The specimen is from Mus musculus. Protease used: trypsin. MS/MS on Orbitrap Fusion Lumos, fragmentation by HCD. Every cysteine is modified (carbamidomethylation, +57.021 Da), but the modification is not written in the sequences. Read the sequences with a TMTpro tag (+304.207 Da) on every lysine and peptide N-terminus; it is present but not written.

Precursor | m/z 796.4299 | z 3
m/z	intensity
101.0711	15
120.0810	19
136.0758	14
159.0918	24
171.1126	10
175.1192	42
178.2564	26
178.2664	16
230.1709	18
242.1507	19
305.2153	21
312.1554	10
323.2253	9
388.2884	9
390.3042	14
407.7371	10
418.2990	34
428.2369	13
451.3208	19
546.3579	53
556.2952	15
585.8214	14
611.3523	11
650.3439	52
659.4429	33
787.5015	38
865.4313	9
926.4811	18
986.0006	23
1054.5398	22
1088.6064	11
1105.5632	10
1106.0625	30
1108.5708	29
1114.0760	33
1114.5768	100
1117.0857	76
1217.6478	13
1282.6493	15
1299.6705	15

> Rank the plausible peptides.
1) IQIQWDEVQEQLQNRR (almost certain, 99%)

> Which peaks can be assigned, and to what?
* 101.07 = immonium Q
* 159.09 = immonium W
* 175.12 = y(1)
* 242.15 = int(QI)
* 305.22 = cleaved tag
* 390.30 = a(1)
* 407.74 = y(6)^2
* 418.30 = b(1)
* 428.24 = y(3)-NH3
* 546.36 = b(2)
* 556.30 = y(4)-NH3
* 585.82 = y(9)^2
* 650.34 = y(10)^2
* 659.44 = b(3)
* 787.50 = b(4)
* 926.48 = y(7)-NH3
* 1054.54 = y(8)-NH3
* 1088.61 = b(6)
* 1217.65 = b(7)
* 1282.65 = y(10)-NH3
* 1299.67 = y(10)